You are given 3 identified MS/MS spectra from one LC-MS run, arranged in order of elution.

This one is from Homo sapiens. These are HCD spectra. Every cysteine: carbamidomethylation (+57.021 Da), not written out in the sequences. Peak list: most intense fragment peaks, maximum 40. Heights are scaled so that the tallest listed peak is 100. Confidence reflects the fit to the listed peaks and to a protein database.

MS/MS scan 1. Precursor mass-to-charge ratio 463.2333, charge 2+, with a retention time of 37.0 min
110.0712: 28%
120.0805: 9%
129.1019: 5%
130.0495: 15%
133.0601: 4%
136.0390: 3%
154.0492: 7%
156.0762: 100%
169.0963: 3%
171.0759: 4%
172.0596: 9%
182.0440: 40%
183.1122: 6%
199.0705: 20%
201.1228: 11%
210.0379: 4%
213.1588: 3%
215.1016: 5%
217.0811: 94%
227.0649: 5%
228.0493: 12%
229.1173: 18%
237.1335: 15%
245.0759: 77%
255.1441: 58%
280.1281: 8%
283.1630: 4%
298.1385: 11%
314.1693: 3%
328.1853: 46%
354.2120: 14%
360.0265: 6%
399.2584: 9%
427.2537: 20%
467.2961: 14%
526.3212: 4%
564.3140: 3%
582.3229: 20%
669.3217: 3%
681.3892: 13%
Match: N[Deamidated]EVDLVVH
Est. probability: 99%
Identified fragments:
110.0712: 28% [imm. H]
120.0805: 9% [none]
129.1019: 5% [none]
130.0495: 15% [none]
133.0601: 4% [none]
136.0390: 3% [none]
154.0492: 7% [none]
156.0762: 100% [y1]
169.0963: 3% [none]
171.0759: 4% [none]
172.0596: 9% [none]
182.0440: 40% [none]
183.1122: 6% [none]
199.0705: 20% [none]
201.1228: 11% [internal-EV-CO]
210.0379: 4% [none]
213.1588: 3% [internal-LV]
215.1016: 5% [internal-VD]
217.0811: 94% [a2]
227.0649: 5% [b2-H2O]
228.0493: 12% [b2-NH3]
229.1173: 18% [internal-EV]
237.1335: 15% [y2-H2O]
245.0759: 77% [b2]
255.1441: 58% [y2]
280.1281: 8% [none]
283.1630: 4% [none]
298.1385: 11% [none]
314.1693: 3% [none]
328.1853: 46% [internal-VDL]
354.2120: 14% [y3]
360.0265: 6% [none]
399.2584: 9% [none]
427.2537: 20% [internal-VDLV]
467.2961: 14% [y4]
526.3212: 4% [none]
564.3140: 3% [y5-H2O]
582.3229: 20% [y5]
669.3217: 3% [none]
681.3892: 13% [y6]

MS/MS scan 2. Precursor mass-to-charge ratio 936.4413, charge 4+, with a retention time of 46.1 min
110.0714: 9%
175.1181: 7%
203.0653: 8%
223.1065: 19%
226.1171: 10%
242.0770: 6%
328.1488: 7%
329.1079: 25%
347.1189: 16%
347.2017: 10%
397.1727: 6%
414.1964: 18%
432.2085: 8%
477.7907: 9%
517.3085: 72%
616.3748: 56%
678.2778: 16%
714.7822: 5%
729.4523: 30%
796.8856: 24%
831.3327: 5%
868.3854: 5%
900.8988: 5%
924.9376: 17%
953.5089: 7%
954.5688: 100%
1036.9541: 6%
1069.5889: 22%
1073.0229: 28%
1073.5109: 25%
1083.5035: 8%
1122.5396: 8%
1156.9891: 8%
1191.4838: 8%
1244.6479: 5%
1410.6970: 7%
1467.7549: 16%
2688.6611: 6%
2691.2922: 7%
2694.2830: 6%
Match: GSDSIQETMQATIHVPAQHEDGPEDDPQLVGITAR
Est. probability: 90%
Identified fragments:
110.0714: 9% [imm. H]
175.1181: 7% [y1]
203.0653: 8% [internal-SD]
223.1065: 19% [none]
226.1171: 10% [internal-PQ]
242.0770: 6% [b3-H2O]
328.1488: 7% [none]
329.1079: 25% [b4-H2O]
347.1189: 16% [b4]
347.2017: 10% [y3]
397.1727: 6% [none]
414.1964: 18% [none]
432.2085: 8% [none]
477.7907: 9% [y9(2+)]
517.3085: 72% [y5]
616.3748: 56% [y6]
678.2778: 16% [internal-PAQHED]
714.7822: 5% [none]
729.4523: 30% [y7]
796.8856: 24% [none]
831.3327: 5% [none]
868.3854: 5% [none]
900.8988: 5% [none]
924.9376: 17% [y17(2+)]
953.5089: 7% [none]
954.5688: 100% [y9]
1036.9541: 6% [none]
1069.5889: 22% [y10]
1073.0229: 28% [y20(2+)]
1073.5109: 25% [none]
1083.5035: 8% [none]
1122.5396: 8% [y21(2+)]
1156.9891: 8% [none]
1191.4838: 8% [none]
1244.6479: 5% [none]
1410.6970: 7% [y13]
1467.7549: 16% [y14]
2688.6611: 6% [none]
2691.2922: 7% [none]
2694.2830: 6% [none]

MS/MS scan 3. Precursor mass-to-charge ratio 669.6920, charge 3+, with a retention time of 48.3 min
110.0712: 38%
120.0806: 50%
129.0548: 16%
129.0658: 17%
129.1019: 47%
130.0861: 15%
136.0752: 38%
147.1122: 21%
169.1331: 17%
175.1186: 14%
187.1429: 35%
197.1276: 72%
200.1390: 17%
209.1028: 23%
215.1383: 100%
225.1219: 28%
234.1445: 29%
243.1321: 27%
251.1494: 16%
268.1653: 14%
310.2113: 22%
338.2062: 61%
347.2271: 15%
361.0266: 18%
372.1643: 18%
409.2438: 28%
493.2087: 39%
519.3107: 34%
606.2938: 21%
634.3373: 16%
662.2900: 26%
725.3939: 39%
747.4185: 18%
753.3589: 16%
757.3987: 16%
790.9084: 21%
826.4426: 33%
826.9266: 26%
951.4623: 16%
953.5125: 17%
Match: EIIAMSTTGDKILDTALSK
Est. probability: 99%
Identified fragments:
110.0712: 38% [none]
120.0806: 50% [none]
129.0548: 16% [none]
129.0658: 17% [none]
129.1019: 47% [y1-H2O]
130.0861: 15% [y1-NH3]
136.0752: 38% [none]
147.1122: 21% [y1]
169.1331: 17% [none]
175.1186: 14% [none]
187.1429: 35% [none]
197.1276: 72% [none]
200.1390: 17% [none]
209.1028: 23% [none]
215.1383: 100% [a2]
225.1219: 28% [b2-H2O]
234.1445: 29% [y2]
243.1321: 27% [b2]
251.1494: 16% [none]
268.1653: 14% [none]
310.2113: 22% [none]
338.2062: 61% [b3-H2O]
347.2271: 15% [y3]
361.0266: 18% [none]
372.1643: 18% [none]
409.2438: 28% [b4-H2O]
493.2087: 39% [none]
519.3107: 34% [y5]
606.2938: 21% [none]
634.3373: 16% [y6]
662.2900: 26% [none]
725.3939: 39% [y14(2+)]
747.4185: 18% [y7]
753.3589: 16% [none]
757.3987: 16% [none]
790.9084: 21% [y15(2+)]
826.4426: 33% [none]
826.9266: 26% [none]
951.4623: 16% [none]
953.5125: 17% [none]